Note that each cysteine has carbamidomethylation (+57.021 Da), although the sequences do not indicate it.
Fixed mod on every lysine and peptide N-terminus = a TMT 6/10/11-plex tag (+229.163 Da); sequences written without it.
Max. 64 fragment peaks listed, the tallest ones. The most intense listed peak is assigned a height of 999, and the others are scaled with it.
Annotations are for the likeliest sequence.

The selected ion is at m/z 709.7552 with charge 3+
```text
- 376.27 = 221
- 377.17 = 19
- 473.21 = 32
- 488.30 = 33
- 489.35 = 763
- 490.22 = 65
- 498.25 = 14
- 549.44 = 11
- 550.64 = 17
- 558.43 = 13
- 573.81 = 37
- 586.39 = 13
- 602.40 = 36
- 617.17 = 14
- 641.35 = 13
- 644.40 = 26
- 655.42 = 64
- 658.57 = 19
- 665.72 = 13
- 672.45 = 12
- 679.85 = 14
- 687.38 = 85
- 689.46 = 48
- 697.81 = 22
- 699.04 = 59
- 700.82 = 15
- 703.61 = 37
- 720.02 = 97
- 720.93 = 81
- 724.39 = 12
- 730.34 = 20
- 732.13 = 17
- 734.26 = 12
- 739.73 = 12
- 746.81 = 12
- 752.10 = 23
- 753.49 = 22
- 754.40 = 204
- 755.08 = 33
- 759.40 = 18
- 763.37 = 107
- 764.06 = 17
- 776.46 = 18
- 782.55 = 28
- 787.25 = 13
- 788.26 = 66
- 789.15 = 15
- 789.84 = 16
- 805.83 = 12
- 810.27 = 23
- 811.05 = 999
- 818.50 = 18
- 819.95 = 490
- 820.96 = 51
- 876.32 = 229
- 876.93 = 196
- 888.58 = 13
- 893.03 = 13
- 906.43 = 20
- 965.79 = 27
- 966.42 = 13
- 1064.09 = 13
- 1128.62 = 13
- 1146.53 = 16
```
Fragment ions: y1 = 376.27, y2 = 489.35, y3 = 602.40, y4 = 689.46, b5 = 687.38, b10++ = 573.81, b11++ = 655.42, b12++ = 720.02, b13++ = 763.37, b14++ = 819.95, b15++ = 876.32, b13-H2O++ = 754.40, b14-H2O++ = 811.05, y1 isotope = 377.17, y2 isotope = 490.22
Putative peptide: VGLSTPPPPAYESIIK, very strong
Molecular formula: C94[13C]8H165N19[15N]2O27
Calculated monoisotopic mass: 2126.2393 Da
Precursor mass error: +2.1 ppm
Matched intensity: 74%
Bond coverage: 7 of 15
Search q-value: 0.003
Protein: Myc target protein 1 (MYCT1, Q8N699)
Residues: 215-230
Protein's organism: Homo sapiens

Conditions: Sample from Homo sapiens. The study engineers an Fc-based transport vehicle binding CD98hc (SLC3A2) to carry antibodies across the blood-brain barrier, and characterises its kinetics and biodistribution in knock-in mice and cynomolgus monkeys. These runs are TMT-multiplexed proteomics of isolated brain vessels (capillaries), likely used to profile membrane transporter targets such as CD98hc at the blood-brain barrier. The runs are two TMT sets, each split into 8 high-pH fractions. Digested with trypsin. Note that the data were acquired on Orbitrap Fusion with CID fragmentation. Fragment tolerance: 0.5 m/z.